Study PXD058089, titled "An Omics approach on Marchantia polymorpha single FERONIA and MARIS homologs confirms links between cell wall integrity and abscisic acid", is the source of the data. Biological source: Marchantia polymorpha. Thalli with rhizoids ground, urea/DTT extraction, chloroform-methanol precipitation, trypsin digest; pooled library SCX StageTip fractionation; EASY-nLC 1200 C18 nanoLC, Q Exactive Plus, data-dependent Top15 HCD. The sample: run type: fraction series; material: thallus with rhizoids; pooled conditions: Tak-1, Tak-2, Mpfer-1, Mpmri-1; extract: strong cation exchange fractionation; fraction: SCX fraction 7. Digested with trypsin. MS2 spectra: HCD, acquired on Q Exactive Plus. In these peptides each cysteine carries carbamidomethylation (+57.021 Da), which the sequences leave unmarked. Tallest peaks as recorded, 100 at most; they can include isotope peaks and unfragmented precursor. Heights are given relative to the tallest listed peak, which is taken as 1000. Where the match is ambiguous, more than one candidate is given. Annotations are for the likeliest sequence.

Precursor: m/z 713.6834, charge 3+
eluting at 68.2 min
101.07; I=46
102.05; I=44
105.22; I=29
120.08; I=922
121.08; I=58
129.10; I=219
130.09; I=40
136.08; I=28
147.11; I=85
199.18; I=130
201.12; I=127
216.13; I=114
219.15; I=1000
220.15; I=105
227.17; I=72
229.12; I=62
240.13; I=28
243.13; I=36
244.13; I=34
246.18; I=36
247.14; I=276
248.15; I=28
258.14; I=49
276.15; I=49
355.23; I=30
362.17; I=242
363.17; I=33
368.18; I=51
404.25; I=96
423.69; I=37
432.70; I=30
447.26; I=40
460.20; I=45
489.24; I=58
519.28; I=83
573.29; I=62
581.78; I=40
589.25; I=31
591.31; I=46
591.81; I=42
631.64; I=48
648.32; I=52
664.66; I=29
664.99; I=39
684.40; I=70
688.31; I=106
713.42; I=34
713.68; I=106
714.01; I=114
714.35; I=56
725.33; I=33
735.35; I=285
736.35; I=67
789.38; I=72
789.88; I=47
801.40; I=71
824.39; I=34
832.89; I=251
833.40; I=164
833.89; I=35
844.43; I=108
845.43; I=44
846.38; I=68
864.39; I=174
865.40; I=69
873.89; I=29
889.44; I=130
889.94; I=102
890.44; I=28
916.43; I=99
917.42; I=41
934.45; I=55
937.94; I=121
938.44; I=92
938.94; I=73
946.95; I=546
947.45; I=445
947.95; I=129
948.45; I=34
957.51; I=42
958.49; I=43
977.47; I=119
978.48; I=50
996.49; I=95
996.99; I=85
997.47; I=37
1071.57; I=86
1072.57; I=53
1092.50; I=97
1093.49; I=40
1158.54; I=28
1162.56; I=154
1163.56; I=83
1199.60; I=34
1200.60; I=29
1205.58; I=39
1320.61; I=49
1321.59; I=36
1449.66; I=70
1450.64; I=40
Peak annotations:
- 147.11: y1
- 276.15: y2
- 404.25: y3
- 519.28: y4
- 648.32: y5
- 735.35: y6
- 368.18: y6²⁺
- 864.39: y7
- 432.70: y7²⁺
- 977.47: y8
- 489.24: y8²⁺
- 1092.50: y9
- 1205.58: y10
- 1320.61: y11
- 1449.66: y12
- 725.33: y12²⁺
- 789.38: y13²⁺
- 832.89: y14²⁺
- 889.44: y15²⁺
- 946.95: y16²⁺
- 631.64: y16³⁺
- 996.49: y17²⁺
- 664.66: y17³⁺
- 247.14: b2
- 362.17: b3
- 934.45: b8
- 1162.56: b10
- 581.78: b10²⁺
- 129.10: y1-H2O
- 130.09: y1-NH3
- 258.14: y2-H2O
- 846.38: y7-H2O
- 423.69: y7-H2O²⁺
- 824.39: y14-NH3²⁺
- 937.94: y16-H2O²⁺
- 219.15: a2
- 713.68: prec³⁺
- 201.12: int IS
- 216.13: int SK
- 229.12: int DI
- 243.13: int LE
- 244.13: int DK
- 460.20: int SKED
- 102.05: imm. E
- 120.08: imm. F
- 121.08: imm. F isotope
- 220.15: a2 isotope
- 248.15: b2 isotope
- 363.17: b3 isotope
- 664.99: y17³⁺ isotope
- 714.01: prec³⁺ isotope
- 714.35: prec³⁺ 2nd isotope
- 736.35: y6 isotope
- 789.88: y13²⁺ isotope
- 833.40: y14²⁺ isotope
- 833.89: y14²⁺ 2nd isotope
- 865.40: y7 isotope
- 889.94: y15²⁺ isotope
- 890.44: y15²⁺ 2nd isotope
- 938.44: y16-H2O²⁺ isotope
- 938.94: y16-H2O²⁺ 2nd isotope
- 947.45: y16²⁺ isotope
- 947.95: y16²⁺ 2nd isotope
- 948.45: y16²⁺ 3rd isotope
- 978.48: y8 isotope
- 996.99: y17²⁺ isotope
- 1163.56: b10 isotope
Putative peptide: FVDISKEDLDLESEDKEK
Reliability: very high
Calculated monoisotopic mass: 2138.0267 Da | Intensity explained: 83% | Cleavages seen: 17 of 17 | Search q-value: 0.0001 | Neutral mass: 2138.028 Da | Residues whose order the peaks leave open: none